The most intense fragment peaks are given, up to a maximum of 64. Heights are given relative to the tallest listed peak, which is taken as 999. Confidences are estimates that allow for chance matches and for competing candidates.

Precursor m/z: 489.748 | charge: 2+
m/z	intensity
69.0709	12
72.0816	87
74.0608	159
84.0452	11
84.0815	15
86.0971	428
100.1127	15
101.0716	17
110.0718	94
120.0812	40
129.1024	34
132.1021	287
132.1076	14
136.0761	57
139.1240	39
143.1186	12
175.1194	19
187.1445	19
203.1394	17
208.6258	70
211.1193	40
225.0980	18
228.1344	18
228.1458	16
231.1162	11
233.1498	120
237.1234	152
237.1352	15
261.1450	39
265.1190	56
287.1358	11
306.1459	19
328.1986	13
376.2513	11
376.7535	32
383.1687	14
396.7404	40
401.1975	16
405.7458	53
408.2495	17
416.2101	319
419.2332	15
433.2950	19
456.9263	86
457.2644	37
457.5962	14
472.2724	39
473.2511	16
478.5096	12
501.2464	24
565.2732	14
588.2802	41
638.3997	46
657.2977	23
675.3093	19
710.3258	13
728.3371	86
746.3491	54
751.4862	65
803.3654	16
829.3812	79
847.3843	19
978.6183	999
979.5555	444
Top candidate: TYVHSSATI (secure, 99%)
Monoisotopic mass: 977.4818 Da
Matched intensity: 39%
Cleavages seen: 6 of 8
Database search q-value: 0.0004
Protein match: Alanine--tRNA ligase, cytoplasmic (AARS1, P49588)
Neutral mass: 977.481 Da
Order not shown by the fragments: T1-Y2, V3-H4
Fragment matches: y1 (132.1021) | y2 (233.1498) | b2 (265.1190) | b4 (501.2464) | b5 (588.2802) | b6 (675.3093) | b7 (746.3491) | b6-H2O (657.2977) | b7-H2O (728.3371) | b8-H2O (829.3812) | a1 (74.0608) | a2 (237.1234) | a4 (473.2511) | HSSA internal (383.1687) | imm. V (72.0816) | imm. L/I (86.0971) | imm. H (110.0718) | imm. Y (136.0761)

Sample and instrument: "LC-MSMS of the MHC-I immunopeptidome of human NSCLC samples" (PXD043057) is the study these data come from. The sample was obtained from Homo sapiens. Recorded for this sample: material: lung tumor tissue; clinical group: non-small cell lung carcinoma; extract: MHC class I immunoprecipitation (W6/32), eluted peptides. The peptides went into the measurement without being digested by a protease. These spectra were measured on orbitrap.